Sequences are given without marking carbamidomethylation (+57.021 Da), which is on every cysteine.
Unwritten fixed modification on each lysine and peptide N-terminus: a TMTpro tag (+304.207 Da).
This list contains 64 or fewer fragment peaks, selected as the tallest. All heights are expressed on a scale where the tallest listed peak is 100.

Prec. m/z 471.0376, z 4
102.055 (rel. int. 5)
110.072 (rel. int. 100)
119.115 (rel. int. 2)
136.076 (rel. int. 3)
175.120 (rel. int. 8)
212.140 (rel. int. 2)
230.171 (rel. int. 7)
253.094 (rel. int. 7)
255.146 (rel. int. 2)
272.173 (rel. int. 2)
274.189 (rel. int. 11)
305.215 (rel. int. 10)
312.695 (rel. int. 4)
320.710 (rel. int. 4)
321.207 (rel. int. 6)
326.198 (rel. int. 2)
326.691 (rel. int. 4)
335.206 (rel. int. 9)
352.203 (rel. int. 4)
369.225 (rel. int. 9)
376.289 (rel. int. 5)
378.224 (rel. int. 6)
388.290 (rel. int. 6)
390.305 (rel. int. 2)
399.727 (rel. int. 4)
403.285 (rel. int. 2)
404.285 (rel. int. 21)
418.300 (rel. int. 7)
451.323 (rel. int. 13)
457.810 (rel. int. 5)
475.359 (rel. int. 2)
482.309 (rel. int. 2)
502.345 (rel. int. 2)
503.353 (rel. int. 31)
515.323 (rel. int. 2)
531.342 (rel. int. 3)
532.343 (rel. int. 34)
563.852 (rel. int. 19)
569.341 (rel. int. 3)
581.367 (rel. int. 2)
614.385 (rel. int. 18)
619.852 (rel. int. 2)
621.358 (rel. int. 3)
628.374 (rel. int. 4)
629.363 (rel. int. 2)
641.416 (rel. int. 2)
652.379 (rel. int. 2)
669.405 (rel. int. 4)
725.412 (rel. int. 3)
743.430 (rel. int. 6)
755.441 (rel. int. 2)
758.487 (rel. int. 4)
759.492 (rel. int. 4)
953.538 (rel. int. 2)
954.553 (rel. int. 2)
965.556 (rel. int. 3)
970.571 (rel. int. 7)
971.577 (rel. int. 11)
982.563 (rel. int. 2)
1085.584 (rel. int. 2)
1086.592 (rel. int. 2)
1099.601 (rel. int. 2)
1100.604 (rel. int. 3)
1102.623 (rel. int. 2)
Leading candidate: VVHDPDKLPPR
Estimated confidence: secure
Competing matches: none in contention
PTMs: only the fixed ones
Formula: C73[13C]14H143N19[15N]4O22
Theoretical neutral mass: 1880.1129 Da
Error: +4.4 ppm
Intensity explained: 53%
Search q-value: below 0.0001
Taxon: Mus musculus
Neutral mass: 1880.121 Da
Marked peaks: H immonium (110.072) | y1 (175.120) | internal HD (253.094) | y2-NH3 (255.146) | y2 (272.173) | intact tag (305.215) | b3^2 (320.710) | y3-NH3 (352.203) | y3 (369.225) | a1 (376.289) | b4^2 (378.224) | b1 (404.285) | y5^2 (457.810) | a2 (475.359) | y4 (482.309) | b2 (503.353) | y6^2 (515.323) | y7^2 (563.852) | y8^2 (621.358) | b4 (755.441)

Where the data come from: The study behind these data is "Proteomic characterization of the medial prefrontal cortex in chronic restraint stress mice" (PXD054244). Sample origin: Mus musculus. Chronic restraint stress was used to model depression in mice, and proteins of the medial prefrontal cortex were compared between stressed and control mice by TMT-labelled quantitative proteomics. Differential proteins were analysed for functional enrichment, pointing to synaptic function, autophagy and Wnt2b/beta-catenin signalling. Conditions of this sample: material: medial prefrontal cortex. Protein cleavage by trypsin. Instrument | Orbitrap Fusion Lumos.